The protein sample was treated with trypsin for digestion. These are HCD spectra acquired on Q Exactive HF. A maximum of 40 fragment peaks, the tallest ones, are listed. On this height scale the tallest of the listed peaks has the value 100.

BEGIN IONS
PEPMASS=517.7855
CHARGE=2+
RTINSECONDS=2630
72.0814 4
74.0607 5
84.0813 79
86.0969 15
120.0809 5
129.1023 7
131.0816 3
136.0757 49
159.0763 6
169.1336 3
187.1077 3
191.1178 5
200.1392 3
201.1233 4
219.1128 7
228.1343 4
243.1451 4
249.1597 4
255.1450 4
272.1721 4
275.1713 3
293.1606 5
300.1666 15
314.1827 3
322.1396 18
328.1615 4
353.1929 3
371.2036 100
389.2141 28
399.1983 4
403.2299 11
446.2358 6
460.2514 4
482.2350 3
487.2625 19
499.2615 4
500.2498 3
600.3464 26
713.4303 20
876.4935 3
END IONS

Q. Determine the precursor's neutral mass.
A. Evaluating 2 × (m/z − 1.00728) gives 1033.556 Da.

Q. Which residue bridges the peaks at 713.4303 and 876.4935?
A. Between the peaks lies a gap of 163.0632, matching tyrosine (Y), for which the residue mass is 163.0633.

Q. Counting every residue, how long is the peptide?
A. Number of residues: 9.

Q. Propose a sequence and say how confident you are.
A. TGYLITNPR [0.99]

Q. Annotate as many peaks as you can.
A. y2+ at 272.1721, y4+ at 487.2625, y5+ at 600.3464, y6+ at 713.4303, y7+ at 876.4935, b2+ at 159.0763, b3+ at 322.1396, y2-NH3+ at 255.1450, a1+ at 74.0607, a2+ at 131.0816, imm. L/I at 86.0969, imm. Y at 136.0757

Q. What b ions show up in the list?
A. b2 and b3.